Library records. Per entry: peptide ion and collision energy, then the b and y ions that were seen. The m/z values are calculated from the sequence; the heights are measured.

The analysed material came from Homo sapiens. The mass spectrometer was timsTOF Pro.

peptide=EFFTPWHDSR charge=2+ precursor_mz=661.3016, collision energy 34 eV
picco 262.15 int. 36 [y2]
picco 514.24 int. 83 [y4]
picco 700.32 int. 54 [y5]
picco 797.37 int. 77 [y6]
picco 898.42 int. 100 [y7]
picco 1045.48 int. 20 [y8]
picco 1192.55 int. 77 [y9]

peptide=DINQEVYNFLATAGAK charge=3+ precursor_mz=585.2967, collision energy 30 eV
picco 275.17 int. 70 [y3]
picco 471.22 int. 100 [b4]
picco 518.29 int. 70 [y6]
picco 600.26 int. 43 [b5]
picco 631.38 int. 65 [y7]
picco 699.33 int. 25 [b6]
picco 778.45 int. 40 [y8]
picco 862.39 int. 54 [b7]
picco 892.49 int. 30 [y9]
picco 976.44 int. 30 [b8]
picco 1123.51 int. 55 [b9]
picco 1283.66 int. 20 [y12]

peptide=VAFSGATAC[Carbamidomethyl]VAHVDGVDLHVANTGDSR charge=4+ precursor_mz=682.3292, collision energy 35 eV
picco 262.15 int. 67 [y2]
picco 377.18 int. 52 [y3]
picco 478.73 int. 88 [y9^2+]
picco 535.25 int. 42 [y5]
picco 535.27 int. 100 [y10^2+]
picco 649.29 int. 92 [y6]
picco 670.83 int. 83 [y13^2+]
picco 720.33 int. 59 [y7]
picco 722.34 int. 9 [b15^2+]
picco 819.40 int. 60 [y8]
picco 846.41 int. 83 [y16^2+]
picco 881.93 int. 77 [y17^2+]
picco 1069.54 int. 83 [y10]
picco 1175.57 int. 64 [b24^2+]
picco 1205.06 int. 56 [y24^2+]

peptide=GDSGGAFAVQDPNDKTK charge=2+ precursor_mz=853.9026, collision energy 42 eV
picco 445.17 int. 87 [b6]
picco 592.24 int. 69 [b7]
picco 663.27 int. 47 [b8]
picco 702.38 int. 74 [y6]
picco 817.41 int. 100 [y7]
picco 890.40 int. 41 [b10]
picco 1044.53 int. 88 [y9]
picco 1115.57 int. 48 [y10]
picco 1262.64 int. 18 [y11]